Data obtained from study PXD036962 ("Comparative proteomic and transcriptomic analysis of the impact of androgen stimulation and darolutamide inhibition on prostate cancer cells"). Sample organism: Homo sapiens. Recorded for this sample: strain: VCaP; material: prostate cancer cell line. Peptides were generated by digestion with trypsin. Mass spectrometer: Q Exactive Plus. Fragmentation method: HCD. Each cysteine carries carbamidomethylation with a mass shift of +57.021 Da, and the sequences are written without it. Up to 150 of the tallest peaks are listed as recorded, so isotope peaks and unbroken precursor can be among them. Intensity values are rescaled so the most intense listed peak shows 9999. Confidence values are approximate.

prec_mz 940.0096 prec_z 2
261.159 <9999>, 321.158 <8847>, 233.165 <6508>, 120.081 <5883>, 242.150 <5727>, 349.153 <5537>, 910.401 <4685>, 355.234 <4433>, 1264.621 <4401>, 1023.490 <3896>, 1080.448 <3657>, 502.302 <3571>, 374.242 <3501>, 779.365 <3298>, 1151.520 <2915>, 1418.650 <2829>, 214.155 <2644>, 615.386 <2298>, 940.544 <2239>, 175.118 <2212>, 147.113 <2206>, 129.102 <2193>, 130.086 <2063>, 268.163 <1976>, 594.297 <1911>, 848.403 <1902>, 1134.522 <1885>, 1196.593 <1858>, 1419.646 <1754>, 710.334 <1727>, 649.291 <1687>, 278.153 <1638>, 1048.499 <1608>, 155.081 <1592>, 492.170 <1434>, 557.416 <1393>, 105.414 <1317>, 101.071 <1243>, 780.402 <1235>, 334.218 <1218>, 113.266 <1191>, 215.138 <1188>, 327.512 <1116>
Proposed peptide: FLIQILQLMANSTQMK
Reliability: secure, 99%
Theoretical neutral mass: 1878.0107 Da
Share of listed intensity explained: 59%
Backbone bonds with an ion: 10 of 15
From protein: N-alpha-acetyltransferase 40 (NAA40, Q86UY6)
Residues: 154-169
Taxon: Homo sapiens
Marked peaks: 147.113 y1, 278.153 y2, 594.297 y5, 779.365 y7, 910.401 y8, 1023.490 y9, 1264.621 y11, 261.159 b2, 374.242 b3, 502.302 b4, 615.386 b5, 129.102 y1-H2O, 130.086 y1-NH3, 1134.522 y10-NH3, 233.165 a2, 214.155 internal IQ-CO, 242.150 internal IQ, 355.234 internal LIQ, 101.071 imm(Q), 120.081 imm(F)